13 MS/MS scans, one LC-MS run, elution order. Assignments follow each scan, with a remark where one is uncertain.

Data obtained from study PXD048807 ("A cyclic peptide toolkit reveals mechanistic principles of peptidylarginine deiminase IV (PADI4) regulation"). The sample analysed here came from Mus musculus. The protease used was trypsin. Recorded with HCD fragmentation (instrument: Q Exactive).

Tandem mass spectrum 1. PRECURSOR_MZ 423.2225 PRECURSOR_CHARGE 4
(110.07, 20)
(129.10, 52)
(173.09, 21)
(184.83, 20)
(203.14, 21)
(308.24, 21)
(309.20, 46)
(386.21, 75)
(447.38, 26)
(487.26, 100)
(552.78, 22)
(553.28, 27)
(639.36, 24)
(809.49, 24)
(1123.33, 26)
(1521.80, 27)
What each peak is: y4 at 386.21, y5 +T at 487.26, b10^2+ at 552.78, y7-H2O at 639.36, int(TA) at 173.09, b10^2+ M+1 at 553.28
Assignment: KGYRPENSTAVTGGPR
Estimated probability: 60%

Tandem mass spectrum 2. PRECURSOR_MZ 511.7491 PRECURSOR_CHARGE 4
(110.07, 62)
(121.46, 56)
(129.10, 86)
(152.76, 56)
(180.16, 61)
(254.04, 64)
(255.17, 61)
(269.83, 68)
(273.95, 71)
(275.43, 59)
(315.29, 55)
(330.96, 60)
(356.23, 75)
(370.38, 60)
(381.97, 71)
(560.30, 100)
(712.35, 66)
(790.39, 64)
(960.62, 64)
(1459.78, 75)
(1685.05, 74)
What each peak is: y4 at 560.30, b3 +KVQ at 356.23
Assignment: KVQPTGDENEEASVPC[Carbamidomethyl]KR
Estimated probability: 60%

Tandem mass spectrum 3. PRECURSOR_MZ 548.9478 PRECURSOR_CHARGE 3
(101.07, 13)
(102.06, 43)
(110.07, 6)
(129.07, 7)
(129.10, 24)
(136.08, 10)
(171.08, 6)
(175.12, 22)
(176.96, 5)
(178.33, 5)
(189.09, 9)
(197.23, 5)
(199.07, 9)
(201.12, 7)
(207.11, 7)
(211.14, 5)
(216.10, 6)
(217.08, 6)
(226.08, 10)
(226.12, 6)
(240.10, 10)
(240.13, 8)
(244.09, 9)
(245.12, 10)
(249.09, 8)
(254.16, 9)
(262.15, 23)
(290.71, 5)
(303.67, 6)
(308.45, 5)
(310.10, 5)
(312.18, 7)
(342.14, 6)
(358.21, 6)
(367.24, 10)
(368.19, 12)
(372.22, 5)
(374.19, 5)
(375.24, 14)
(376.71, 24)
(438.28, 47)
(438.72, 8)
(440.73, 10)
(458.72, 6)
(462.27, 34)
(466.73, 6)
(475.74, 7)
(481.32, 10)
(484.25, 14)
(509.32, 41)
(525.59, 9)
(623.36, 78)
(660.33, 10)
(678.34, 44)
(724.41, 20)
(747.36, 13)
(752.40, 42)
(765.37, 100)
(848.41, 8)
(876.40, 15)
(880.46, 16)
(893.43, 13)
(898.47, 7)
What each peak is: y1 +R at 175.12, y2 +S at 262.15, y3 +L at 375.24, y4 +S at 462.27, y6 +ES at 678.34, y7 +S at 765.37, y8 +Q at 893.43, b2 +RP at 254.16, b3 +L at 367.24, b4 +A at 438.28, b5 +A at 509.32, b6 +N at 623.36, b6^2+ at 312.18, b7 +E at 752.40, b7^2+ at 376.71, b8 +Q at 880.46, b8^2+ at 440.73, b9^2+ +S at 484.25, y2-NH3 at 245.12, y3-NH3 at 358.21, y6-H2O at 660.33, y7-H2O at 747.36, y7-H2O^2+ at 374.19, y8-NH3 at 876.40, b6-NH3^2+ at 303.67, b7-NH3^2+ at 368.19, b9-NH3^2+ at 475.74, a5 at 481.32, a7 at 724.41, int(SE-CO) at 189.09, int(SE-H2O) at 199.07, int(SL) at 201.12, int(PL) at 211.14, int(QS) at 216.10, int(SE) at 217.08, int(NE-H2O) at 226.08, int(NE) at 244.09, immonium Q at 101.07, immonium E at 102.06
Assignment: RPLAANEQSESSLSR
Estimated probability: 99%
Molecular formula: C66H113N23O26 | Error: -0.7 ppm | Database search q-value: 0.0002

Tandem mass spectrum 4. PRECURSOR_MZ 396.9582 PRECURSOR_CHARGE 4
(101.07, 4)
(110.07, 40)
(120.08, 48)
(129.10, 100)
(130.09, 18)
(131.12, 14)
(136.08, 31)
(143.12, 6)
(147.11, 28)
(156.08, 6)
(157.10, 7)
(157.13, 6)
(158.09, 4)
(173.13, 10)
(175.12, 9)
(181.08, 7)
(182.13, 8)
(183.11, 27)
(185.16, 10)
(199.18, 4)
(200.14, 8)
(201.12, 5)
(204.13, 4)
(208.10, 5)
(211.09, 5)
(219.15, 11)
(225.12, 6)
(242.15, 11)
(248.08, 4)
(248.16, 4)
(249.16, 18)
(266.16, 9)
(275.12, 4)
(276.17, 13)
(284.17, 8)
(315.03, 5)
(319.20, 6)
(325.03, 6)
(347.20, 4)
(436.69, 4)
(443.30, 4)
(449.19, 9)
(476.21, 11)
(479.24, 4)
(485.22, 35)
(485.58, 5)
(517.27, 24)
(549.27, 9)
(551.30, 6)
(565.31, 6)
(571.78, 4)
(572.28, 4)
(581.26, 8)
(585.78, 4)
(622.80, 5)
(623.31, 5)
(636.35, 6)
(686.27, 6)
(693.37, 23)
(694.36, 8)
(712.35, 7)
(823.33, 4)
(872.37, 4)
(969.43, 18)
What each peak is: y1 +K at 147.11, y2 +H at 284.17, y6 at 712.35, y7^2+ +C[Carbamidomethyl] at 436.69, y8 +P at 969.43, y8^2+ at 485.22, y9^2+ +K at 549.27, y10^2+ +F at 622.80, b2 +IQ at 242.15, y1-H2O at 129.10, y1-NH3 at 130.09, y2-H2O at 266.16, y8-H2O^2+ at 476.21, b2-NH3 at 225.12, int(PC[Carbamidomethyl]GSFH) at 686.27, immonium Q at 101.07, immonium H at 110.07, immonium F at 120.08
Assignment: IQVFKPC[Carbamidomethyl]GSFHHK
Estimated probability: 99%
Molecular formula: C73H109N21O17S | Error: +0.4 ppm | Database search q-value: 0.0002

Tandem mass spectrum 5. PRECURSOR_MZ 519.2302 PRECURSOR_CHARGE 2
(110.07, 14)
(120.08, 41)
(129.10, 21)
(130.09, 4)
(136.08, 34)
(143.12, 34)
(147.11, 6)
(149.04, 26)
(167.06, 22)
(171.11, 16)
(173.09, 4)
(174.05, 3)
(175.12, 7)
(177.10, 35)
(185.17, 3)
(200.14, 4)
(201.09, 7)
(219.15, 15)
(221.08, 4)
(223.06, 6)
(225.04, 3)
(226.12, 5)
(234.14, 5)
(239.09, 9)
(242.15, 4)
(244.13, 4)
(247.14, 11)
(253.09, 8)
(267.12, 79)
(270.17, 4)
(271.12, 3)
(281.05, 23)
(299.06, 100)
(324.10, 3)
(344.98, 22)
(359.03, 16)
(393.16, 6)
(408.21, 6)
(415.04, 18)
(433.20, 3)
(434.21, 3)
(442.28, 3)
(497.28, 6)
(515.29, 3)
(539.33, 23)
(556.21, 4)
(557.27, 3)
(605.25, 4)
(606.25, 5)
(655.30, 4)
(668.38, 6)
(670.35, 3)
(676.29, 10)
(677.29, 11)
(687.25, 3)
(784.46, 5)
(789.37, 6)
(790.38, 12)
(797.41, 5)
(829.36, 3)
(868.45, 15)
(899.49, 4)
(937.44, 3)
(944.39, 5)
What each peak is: y1 +R at 175.12, y3 +EE at 433.20, b5 at 605.25
Assignment: KSMEEEER
Estimated probability: 75%
Likely interfering peptide: AVAEEPPGLR/2 at m/z 519.78, with b2 at 171.11, b3 at 242.15, y4 at 442.28, y5 at 539.33, y6 at 668.38, y7 at 797.41, y8 at 868.45

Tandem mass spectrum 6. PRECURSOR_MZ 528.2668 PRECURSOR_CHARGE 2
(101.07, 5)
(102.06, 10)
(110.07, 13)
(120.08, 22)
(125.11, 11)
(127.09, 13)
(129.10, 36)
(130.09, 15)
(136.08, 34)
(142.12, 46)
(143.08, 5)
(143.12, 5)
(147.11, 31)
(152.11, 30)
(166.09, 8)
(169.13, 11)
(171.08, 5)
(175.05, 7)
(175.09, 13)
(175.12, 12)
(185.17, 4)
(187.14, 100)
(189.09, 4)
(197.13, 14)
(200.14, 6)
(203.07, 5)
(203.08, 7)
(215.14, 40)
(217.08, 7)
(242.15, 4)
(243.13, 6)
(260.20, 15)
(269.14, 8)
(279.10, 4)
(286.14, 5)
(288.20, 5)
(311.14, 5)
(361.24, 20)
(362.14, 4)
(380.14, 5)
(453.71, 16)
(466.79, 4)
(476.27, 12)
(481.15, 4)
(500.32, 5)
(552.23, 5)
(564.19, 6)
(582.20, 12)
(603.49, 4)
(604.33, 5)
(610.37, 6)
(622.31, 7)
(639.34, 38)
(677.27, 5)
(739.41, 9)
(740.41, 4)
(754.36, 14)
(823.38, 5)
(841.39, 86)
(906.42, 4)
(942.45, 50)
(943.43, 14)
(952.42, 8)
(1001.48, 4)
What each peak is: y1 +K at 147.11, y2 +L at 260.20, y3 +T at 361.24, y4 +D at 476.27, y5 +Y at 639.34, y6 +D at 754.36, y7 +S at 841.39, y8 +T at 942.45, b2 +LT at 215.14, y1-H2O at 129.10, y1-NH3 at 130.09, y5-NH3 at 622.31, y7-H2O at 823.38, b2-H2O at 197.13, b6-H2O at 677.27, a2 at 187.14, int(TS-H2O) at 171.08, int(TS) at 189.09, int(SD) at 203.07, int(DT) at 217.08, int(DY) at 279.10, int(YDT-H2O) at 362.14, int(YDT) at 380.14, int(SDYD) at 481.15, immonium Y at 136.08
Assignment: LTSDYDTLK
Estimated probability: 99%
Molecular formula: C46H74N10O18 | Error: +0.7 ppm | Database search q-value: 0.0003

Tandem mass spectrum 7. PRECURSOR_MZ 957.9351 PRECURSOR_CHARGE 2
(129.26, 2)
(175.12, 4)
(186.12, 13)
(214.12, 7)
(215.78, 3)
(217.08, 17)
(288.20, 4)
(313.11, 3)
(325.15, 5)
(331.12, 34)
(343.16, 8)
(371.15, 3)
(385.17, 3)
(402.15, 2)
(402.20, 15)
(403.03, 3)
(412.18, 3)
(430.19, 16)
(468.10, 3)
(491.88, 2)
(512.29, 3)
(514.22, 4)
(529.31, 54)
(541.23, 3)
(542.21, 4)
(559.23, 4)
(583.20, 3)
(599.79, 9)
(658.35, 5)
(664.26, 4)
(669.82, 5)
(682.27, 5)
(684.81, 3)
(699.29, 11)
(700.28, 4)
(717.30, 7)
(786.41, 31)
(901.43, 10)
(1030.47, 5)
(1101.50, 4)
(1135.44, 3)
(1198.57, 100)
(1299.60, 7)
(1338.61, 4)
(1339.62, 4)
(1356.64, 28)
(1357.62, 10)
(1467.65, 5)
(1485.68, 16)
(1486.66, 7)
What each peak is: y1 +R at 175.12, y2 +L at 288.20, y5 +PGS at 529.31, y6 +E at 658.35, y8 +GA at 786.41, y9 +D at 901.43, y10 +E at 1030.47, y11 +A at 1101.50, y12 +P at 1198.57, y12^2+ at 599.79, y13 +T at 1299.60, y14 +G at 1356.64, y15 +E at 1485.68, b2 +SE at 217.08, b3 +N at 331.12, b4 +V at 430.19, b5 +E at 559.23, b7 +GT at 717.30, y5-NH3 at 512.29, y14-H2O at 1338.61, y14-NH3 at 1339.62, y14-H2O^2+ at 669.82, y15-H2O at 1467.65, b3-H2O at 313.11, b4-H2O at 412.18, b5-H2O at 541.23, b5-NH3 at 542.21, b7-H2O at 699.29, b7-NH3 at 700.28, a4 at 402.20, int(NV-CO) at 186.12, int(NV) at 214.12, int(ENV-H2O) at 325.15, int(ENV) at 343.16, int(EPGS) at 371.15, int(EGTP) at 385.17
Assignment: SENVEGTPAEDGAEPGSLR
Estimated probability: 99%
Molecular formula: C77H123N23O34 | Error: -2.4 ppm | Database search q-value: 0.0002

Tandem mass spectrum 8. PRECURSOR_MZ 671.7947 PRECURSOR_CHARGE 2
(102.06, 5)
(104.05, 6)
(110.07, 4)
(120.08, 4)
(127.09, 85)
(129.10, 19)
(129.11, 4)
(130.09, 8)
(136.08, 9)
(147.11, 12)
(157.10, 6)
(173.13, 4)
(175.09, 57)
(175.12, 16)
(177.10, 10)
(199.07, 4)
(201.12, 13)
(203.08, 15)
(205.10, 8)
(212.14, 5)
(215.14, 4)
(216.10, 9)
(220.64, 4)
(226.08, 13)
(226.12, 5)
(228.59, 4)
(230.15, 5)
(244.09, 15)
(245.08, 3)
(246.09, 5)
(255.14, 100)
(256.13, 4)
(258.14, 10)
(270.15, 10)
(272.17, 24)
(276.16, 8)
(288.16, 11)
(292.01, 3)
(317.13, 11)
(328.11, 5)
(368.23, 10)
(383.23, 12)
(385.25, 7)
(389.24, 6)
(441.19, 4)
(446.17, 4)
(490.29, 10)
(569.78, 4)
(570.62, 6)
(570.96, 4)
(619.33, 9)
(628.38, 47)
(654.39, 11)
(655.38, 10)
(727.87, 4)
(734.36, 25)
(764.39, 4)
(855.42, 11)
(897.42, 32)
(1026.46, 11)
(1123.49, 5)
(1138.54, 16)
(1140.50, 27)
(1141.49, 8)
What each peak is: y1 +K at 147.11, y2 +E at 276.16, y3 +L at 389.24, y4 +T at 490.29, y5 +E at 619.33, y6 +D at 734.36, y7 +Y at 897.42, y8 +E at 1026.46, y9 +N at 1140.50, b2 +AM at 203.08, b3 +N at 317.13, b4 +E at 446.17, y1-H2O at 129.10, y1-NH3 at 130.09, y2-H2O at 258.14, y9-NH3 at 1123.49, a2 at 175.09, immonium E at 102.06, immonium M at 104.05, immonium Y at 136.08
Assignment: AMNEYDETLEK
Estimated probability: 99%
Molecular formula: C56H87N13O23S | Error: -0.7 ppm | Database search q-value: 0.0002

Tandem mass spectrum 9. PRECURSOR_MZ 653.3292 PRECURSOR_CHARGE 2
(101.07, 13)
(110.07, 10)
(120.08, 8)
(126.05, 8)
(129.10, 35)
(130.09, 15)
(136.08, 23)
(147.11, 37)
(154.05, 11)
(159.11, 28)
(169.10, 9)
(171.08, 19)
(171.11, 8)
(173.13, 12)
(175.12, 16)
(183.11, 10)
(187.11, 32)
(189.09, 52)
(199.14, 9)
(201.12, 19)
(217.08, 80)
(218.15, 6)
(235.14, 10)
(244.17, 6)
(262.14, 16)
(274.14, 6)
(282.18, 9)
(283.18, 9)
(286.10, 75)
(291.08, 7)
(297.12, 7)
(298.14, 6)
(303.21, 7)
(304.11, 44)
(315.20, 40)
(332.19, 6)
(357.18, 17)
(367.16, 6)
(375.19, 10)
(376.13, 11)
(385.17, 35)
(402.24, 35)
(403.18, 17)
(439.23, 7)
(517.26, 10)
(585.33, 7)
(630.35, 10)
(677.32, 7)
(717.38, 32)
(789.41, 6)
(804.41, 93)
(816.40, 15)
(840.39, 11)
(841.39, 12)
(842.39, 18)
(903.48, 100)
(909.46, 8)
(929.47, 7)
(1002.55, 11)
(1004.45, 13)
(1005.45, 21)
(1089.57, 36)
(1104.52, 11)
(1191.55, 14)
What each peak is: y1 +K at 147.11, y2 +A at 218.15, y3 +P at 315.20, y4 +S at 402.24, y5 +D at 517.26, y6 +L at 630.35, y7 +S at 717.38, y8 +S at 804.41, y9 +V at 903.48, y10 +V at 1002.55, y11 +S at 1089.57, b2 +SE at 217.08, b3 +S at 304.11, b4 +V at 403.18, b8 at 789.41, y1-H2O at 129.10, y1-NH3 at 130.09, y2-NH3 at 201.12, b3-H2O at 286.10, b4-H2O at 385.17, a2 at 189.09, a4 at 375.19, int(SV-CO) at 159.11, int(PA) at 169.10, int(SV) at 187.11, int(VV) at 199.14, int(VSS) at 274.14
Assignment: SESVVSSLDSPAK
Estimated probability: 99%
Molecular formula: C54H92N14O23 | Error: -1.6 ppm | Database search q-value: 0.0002

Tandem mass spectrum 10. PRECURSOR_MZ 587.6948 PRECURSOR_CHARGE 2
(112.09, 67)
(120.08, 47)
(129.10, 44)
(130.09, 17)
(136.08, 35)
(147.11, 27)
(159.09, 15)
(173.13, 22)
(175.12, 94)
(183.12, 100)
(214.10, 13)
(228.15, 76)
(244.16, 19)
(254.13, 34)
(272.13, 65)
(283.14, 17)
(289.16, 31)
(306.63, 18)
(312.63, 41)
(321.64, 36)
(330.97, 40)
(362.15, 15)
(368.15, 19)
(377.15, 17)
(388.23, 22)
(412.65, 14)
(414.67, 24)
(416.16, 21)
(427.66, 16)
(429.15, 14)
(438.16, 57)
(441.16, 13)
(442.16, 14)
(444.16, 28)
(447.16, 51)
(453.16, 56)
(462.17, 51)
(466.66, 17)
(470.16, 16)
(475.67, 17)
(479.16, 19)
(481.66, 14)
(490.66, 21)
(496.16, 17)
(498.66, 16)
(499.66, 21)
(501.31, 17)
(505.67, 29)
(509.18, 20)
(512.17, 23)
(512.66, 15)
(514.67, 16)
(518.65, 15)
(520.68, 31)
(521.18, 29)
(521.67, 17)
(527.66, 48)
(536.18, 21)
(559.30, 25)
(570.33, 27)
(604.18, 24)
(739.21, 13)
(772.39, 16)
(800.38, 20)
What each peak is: no assignments
Assignment: no peptide assigned

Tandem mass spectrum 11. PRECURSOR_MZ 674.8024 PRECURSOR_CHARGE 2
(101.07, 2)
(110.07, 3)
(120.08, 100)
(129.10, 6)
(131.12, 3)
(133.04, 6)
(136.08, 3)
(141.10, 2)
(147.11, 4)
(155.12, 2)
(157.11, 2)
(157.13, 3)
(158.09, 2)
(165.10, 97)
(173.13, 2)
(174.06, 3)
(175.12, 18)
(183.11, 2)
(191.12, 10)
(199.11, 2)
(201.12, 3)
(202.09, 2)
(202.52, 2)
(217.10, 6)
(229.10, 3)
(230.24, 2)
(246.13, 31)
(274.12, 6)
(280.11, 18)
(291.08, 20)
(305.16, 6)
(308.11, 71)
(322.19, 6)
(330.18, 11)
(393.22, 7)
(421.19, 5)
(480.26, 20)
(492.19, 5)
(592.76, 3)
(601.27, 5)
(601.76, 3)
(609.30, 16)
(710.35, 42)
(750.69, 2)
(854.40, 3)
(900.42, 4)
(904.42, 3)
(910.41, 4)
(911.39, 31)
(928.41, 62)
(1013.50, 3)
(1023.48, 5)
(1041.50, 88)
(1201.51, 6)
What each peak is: no assignments
Assignment: unassigned

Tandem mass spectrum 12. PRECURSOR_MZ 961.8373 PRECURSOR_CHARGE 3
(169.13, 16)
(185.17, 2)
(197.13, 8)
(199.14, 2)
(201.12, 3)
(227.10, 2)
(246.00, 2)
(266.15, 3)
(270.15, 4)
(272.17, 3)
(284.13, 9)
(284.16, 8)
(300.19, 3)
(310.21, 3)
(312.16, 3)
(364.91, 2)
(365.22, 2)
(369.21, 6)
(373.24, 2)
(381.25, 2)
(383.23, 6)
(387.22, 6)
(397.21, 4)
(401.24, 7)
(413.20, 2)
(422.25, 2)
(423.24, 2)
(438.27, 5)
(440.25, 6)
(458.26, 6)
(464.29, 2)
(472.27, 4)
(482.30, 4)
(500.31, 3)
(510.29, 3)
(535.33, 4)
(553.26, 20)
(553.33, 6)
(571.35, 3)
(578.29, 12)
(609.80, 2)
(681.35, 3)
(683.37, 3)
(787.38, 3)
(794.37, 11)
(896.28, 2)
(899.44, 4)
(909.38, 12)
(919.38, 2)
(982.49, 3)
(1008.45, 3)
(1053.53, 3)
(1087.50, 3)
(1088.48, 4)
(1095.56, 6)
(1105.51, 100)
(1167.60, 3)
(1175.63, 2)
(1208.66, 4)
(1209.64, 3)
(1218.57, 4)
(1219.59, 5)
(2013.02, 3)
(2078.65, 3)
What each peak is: y6 at 578.29, y8 +TD at 794.37, y9 +D at 909.38, y10 +V at 1008.45, y11 +P at 1105.51, y11^2+ at 553.26, y12^2+ +I at 609.80, b2 +LS at 201.12, b4 +TV at 401.24, b5 +V at 500.31, b6 +A at 571.35, y11-H2O at 1087.50, y11-NH3 at 1088.48, b3-H2O at 284.16, b4-H2O at 383.23, b5-H2O at 482.30, b6-H2O at 553.33, a4 at 373.24, int(PV-CO) at 169.13, int(PV) at 197.13, int(VV) at 199.14, int(PE) at 227.10, int(PEG) at 284.13, int(TVV) at 300.19, int(PVI) at 310.21, int(PVD) at 312.16, int(APVI) at 381.25, int(STVV) at 387.22, int(PEGL) at 397.21, int(PVDT) at 413.20, int(PVIQ) at 438.27, int(PEGLI) at 510.29
Assignment: LSTVVAPVIQSSSPEGLIPVDTDSASASR
Estimated probability: 90%
Molecular formula: C123H207N33O46 | Error: +1.0 ppm | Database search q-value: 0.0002

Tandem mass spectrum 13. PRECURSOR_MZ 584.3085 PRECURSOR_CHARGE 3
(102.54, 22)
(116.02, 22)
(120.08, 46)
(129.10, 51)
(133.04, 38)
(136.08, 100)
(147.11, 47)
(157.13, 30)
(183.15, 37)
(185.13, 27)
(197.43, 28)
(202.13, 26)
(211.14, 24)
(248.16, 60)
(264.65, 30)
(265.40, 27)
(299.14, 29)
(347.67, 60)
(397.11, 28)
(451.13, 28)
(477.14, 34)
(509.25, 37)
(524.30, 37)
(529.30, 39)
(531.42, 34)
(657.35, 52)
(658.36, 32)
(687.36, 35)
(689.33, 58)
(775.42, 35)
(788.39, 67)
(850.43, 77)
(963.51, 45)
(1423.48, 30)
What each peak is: y1 +K at 147.11, y2 +T at 248.16, y4 +YL at 524.30, y6 +YY at 850.43, y7 +L at 963.51, b5 at 529.30, b6 +C[Carbamidomethyl] at 689.33, b7 +V at 788.39, y1-H2O at 129.10, immonium C(cam) at 133.04, immonium Y at 136.08
Assignment: KTVAEC[Carbamidomethyl]VLYYYLTK
Estimated probability: 99%
Molecular formula: C82H127N17O23S | Error: +1.4 ppm | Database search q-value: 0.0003